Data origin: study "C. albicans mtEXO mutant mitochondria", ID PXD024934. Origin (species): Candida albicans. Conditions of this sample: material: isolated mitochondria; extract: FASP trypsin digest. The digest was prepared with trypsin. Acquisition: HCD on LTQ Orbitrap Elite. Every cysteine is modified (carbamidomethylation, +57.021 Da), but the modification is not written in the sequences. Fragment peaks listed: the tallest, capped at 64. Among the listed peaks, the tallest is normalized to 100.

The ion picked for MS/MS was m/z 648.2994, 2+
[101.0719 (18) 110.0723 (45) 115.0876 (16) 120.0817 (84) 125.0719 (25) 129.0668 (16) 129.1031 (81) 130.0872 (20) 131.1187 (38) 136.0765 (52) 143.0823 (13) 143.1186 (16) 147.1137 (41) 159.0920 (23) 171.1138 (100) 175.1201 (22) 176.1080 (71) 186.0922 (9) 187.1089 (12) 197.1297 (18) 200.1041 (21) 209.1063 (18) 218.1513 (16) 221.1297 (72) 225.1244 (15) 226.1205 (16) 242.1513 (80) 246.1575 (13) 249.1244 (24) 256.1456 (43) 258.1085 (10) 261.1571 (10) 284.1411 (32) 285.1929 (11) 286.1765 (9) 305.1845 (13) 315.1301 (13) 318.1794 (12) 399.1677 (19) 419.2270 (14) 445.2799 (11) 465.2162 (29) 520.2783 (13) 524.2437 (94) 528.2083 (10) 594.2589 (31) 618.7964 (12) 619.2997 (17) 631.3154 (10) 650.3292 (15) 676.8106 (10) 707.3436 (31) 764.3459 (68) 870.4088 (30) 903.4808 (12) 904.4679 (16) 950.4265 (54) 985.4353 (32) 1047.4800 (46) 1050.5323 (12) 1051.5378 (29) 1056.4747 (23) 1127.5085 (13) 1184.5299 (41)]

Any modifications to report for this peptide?
No, nothing to report.

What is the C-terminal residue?
Lysine (K).

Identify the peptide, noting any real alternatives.
FTPWDETTGNK
Est. probability: 99%

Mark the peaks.
ion	m/z
y1	147.1137
y2	261.1571
y3	318.1794
y4	419.2270
y5	520.2783
y7	764.3459
y8	950.4265
y9	1047.4800
y9++	524.2437
b2	249.1244
y1-H2O	129.1031
y1-NH3	130.0872
a2	221.1297
internal-PWD	399.1677
internal-PWDE	528.2083
immonium F	120.0817
immonium W	159.0920

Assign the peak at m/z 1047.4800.
m/z 1047.4800 is identified as y9, representing the last 9 residues (PWDETTGNK), charge 1+.